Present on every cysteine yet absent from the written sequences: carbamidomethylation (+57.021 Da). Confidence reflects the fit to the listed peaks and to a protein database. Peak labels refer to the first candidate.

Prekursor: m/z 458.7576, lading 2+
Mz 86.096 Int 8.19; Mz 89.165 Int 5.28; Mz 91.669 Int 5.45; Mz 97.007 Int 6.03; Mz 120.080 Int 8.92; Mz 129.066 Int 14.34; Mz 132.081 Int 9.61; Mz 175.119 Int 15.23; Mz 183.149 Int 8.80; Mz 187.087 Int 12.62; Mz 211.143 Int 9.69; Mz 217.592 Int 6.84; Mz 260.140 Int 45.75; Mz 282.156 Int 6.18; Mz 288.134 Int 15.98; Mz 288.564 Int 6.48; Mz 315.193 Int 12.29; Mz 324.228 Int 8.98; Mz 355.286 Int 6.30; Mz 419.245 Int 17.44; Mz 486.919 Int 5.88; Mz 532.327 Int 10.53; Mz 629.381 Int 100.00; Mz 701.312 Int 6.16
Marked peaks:
175.119,y1
419.245,y3
532.327,y4
629.381,y5
315.193,y5²⁺
288.134,b2
260.140,a2
183.149,internal-PL-CO
211.143,internal-PL
324.228,internal-PLL
86.096,imm(L/I)
Candidate: TWPLLMR (high, 99%)
Modified residues: none | Chemical formula: C43H69N11O9S | Calculated monoisotopic mass: 915.5000 Da | Share of listed intensity explained: 72% | Bonds covered: 4 of 6 | Neutral mass: 915.501 Da | Order taken from the database: T1-W2, L5-M6

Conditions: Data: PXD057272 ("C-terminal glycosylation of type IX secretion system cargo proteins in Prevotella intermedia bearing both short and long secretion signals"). Sample organism: Prevotella intermedia ATCC 25611 = DSM 20706. The sample: strain: ATCC 25611; medium: brain-heart infusion and tryptic soy broth with hemin, vitamin K and cysteine; time: 24 h growth. The sample was digested using trypsin. Measurements were performed with Orbitrap Fusion Lumos as the instrument.